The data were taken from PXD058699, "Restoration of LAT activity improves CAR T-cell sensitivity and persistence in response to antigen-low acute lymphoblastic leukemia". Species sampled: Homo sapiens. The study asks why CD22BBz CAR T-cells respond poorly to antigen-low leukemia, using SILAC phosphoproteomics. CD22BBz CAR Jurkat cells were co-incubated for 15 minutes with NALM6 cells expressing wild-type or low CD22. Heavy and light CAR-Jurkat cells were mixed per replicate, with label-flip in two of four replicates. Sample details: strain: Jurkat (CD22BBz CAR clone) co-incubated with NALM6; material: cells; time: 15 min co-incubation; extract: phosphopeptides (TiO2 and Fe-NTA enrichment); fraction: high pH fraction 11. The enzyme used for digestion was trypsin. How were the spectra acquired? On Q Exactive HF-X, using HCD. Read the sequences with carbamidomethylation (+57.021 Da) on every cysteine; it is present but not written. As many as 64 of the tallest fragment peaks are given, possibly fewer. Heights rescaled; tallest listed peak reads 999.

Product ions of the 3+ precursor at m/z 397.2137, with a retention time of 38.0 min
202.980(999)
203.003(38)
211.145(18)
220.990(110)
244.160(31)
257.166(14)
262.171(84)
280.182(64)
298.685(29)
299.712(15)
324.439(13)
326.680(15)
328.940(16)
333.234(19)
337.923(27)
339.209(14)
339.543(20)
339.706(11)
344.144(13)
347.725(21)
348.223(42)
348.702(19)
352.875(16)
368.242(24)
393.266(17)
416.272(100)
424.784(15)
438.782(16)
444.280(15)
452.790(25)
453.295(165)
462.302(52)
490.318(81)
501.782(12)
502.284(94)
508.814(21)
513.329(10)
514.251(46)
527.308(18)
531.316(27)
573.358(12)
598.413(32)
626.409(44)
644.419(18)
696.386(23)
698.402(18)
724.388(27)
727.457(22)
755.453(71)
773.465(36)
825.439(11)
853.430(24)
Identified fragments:
y2 +EK(+4.03): 280.182
y3 +L: 393.266
y4 +P: 490.318
y8 2+: 502.284
y2-H2O: 262.171
y5-H3PO4: 573.358
y6-H3PO4 2+: 368.242
y7-H3PO4 2+: 424.784
y8-H3PO4 2+: 453.295
int GIR(+6.02): 333.234
int GIR(+6.02)T(+79.97): 514.251
Call: GEGIR(+6.02)T(+79.97)PLEK(+4.03), very high
PTMs: a heavy SILAC label on R5, phosphorylation on T6 and a SILAC label on K10 | Elemental formula: C41[13C]6H79[2H]4N14O19P | Theoretical neutral mass: 1188.6149 Da | Precursor error: +3.7 ppm | Matched intensity: 23% | Cleavages seen: 4 of 9 | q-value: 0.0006 | Measured neutral mass: 1188.619 Da